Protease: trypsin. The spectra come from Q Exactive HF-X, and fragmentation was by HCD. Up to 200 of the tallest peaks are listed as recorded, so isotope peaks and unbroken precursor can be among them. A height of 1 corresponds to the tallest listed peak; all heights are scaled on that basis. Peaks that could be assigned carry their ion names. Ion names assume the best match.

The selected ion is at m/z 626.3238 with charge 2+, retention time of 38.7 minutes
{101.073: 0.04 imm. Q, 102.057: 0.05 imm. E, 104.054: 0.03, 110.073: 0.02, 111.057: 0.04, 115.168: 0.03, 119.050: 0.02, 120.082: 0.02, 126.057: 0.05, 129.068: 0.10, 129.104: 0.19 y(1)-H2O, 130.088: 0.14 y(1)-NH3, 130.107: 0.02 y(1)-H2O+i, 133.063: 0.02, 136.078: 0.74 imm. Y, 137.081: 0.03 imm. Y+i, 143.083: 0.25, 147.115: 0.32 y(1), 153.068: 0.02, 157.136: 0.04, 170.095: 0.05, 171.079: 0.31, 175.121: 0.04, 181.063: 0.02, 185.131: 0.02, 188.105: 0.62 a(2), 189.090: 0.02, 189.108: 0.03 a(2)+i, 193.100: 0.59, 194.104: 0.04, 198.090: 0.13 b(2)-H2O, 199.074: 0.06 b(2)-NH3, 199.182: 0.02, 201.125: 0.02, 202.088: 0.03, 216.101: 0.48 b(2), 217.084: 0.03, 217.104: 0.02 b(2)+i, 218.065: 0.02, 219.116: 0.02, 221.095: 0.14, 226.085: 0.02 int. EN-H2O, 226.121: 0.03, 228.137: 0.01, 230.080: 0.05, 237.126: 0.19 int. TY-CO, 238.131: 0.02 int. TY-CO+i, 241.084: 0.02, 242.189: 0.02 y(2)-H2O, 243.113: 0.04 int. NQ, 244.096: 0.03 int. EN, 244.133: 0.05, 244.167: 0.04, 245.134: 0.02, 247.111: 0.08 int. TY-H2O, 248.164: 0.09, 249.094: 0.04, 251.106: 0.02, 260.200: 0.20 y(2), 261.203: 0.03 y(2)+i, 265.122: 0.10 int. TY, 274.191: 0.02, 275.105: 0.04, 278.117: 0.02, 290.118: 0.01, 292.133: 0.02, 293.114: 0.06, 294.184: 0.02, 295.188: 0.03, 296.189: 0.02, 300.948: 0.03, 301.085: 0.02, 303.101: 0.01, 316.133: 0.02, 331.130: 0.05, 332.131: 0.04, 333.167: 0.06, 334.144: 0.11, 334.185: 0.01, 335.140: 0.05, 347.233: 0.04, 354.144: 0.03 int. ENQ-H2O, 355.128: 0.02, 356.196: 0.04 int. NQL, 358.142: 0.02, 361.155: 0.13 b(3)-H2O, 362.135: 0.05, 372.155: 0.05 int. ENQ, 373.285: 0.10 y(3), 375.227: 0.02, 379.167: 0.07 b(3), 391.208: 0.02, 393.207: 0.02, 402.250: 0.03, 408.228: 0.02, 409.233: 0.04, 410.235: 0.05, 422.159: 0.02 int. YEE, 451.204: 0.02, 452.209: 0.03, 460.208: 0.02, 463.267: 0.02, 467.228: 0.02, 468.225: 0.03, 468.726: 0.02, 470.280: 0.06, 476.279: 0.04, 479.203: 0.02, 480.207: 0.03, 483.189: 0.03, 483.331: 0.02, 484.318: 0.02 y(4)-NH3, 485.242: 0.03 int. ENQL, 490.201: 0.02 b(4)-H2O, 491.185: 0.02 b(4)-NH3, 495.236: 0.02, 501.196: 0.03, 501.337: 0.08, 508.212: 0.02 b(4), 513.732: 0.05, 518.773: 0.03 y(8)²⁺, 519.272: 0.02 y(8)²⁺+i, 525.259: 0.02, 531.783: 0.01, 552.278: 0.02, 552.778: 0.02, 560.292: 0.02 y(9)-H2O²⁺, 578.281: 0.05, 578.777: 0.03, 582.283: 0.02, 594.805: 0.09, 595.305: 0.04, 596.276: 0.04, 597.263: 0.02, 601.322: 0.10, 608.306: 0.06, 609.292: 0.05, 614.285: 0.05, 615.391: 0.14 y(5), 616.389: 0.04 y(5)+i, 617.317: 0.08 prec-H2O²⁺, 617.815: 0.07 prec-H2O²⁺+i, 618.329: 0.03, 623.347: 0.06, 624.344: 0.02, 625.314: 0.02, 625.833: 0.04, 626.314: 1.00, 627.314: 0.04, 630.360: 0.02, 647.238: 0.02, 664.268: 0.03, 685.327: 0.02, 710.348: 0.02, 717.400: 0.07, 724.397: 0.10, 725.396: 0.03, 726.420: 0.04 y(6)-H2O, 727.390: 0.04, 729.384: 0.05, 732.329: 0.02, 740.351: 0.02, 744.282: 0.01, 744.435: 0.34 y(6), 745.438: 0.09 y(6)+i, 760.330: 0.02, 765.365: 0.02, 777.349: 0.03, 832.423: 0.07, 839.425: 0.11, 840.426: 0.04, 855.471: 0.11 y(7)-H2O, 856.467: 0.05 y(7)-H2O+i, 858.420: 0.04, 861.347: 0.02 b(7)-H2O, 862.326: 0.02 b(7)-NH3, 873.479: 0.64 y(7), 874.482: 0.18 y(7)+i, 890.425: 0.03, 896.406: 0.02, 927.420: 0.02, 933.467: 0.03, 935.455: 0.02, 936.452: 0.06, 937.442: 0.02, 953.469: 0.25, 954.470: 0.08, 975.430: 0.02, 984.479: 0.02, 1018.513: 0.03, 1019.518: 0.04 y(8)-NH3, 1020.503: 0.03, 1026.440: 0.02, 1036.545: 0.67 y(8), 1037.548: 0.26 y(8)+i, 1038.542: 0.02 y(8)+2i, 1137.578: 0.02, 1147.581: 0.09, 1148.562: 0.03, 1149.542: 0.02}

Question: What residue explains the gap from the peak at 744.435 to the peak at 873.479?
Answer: The separation is 129.044, consistent with glutamate (E) at residue mass 129.043.

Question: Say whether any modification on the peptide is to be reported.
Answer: None to report.

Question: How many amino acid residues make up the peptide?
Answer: 10 residues in total.

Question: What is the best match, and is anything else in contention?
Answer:
#1 NTYEENQLLK [99%]
Likely also present: RLEAMQESTDSEVQVR/3 at m/z 626.65, with y(1) (175.121), y(2) (274.191), y(3) (402.250), b(4) (470.280), b(5) (601.322), y(6) (717.400), b(6) (729.384), y(7) (832.423), b(7) (858.420), y(9) (1020.503)